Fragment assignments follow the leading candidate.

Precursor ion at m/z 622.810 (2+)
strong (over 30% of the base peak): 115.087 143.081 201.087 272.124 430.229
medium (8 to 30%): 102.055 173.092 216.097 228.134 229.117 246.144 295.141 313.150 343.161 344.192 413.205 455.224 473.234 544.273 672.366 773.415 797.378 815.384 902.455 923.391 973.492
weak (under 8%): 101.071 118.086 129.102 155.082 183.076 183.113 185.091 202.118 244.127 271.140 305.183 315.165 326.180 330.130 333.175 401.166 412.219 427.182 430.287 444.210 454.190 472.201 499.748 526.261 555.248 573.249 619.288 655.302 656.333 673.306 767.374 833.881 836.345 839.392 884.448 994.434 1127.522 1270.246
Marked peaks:
- y1 +V, 118.086
- y2 +Q, 246.144
- y3 +S, 333.175
- y4 +P, 430.229
- y5 +K(gg), 672.366
- y6 +T, 773.415
- y7 +E, 902.455
- y8 +A, 973.492
- b2 +AA, 143.081
- b3 +E, 272.124
- b4 +A, 343.161
- b5 +E, 472.201
- b6 +T, 573.249
- b7 +K(gg), 815.384
- b10 +PSQ, 1127.522
- y2-H2O, 228.134
- y2-NH3, 229.117
- y3-H2O, 315.165
- y4-H2O, 412.219
- y4-NH3, 413.205
- y7-H2O, 884.448
- b5-H2O, 454.190
- b7-H2O, 797.378
- a2, 115.087
- a3, 244.127
- a5, 444.210
- internal AE-CO, 173.092
- internal AE-H2O, 183.076
- internal PS, 185.091
- internal AE, 201.087
- internal SQ, 216.097
- internal PSQ-H2O, 295.141
- internal PSQ, 313.150
- internal TK(gg)-H2O, 326.180
- internal EAE, 330.130
- internal TK(gg), 344.192
- internal AEAE, 401.166
- internal ETK(gg)-H2O, 455.224
- internal ETK(gg), 473.234
- internal AETK(gg), 544.273
- imm. Q, 101.071
- imm. E, 102.055
Interpretation: AAEAETK(gg)PSQV
Estimated probability: 99%
Alternative assignments: -
Elemental formula: C51H85N15O21
Monoisotopic mass: 1243.6044 Da
Bonds covered: 9 of 10
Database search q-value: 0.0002
Residues whose order the peaks leave open: none

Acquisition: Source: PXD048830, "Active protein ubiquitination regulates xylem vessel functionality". Organism of origin: Arabidopsis thaliana. The sample: material: seedling; treatment: dexamethasone (DEX); dose: 10 uM; time: 6 h; medium: Murashige and Skoog medium; extract: ubiquitin remnant (K-ε-GG) peptide immunoprecipitation. The proteins had been digested by trypsin. Measured on Q Exactive Plus (HCD).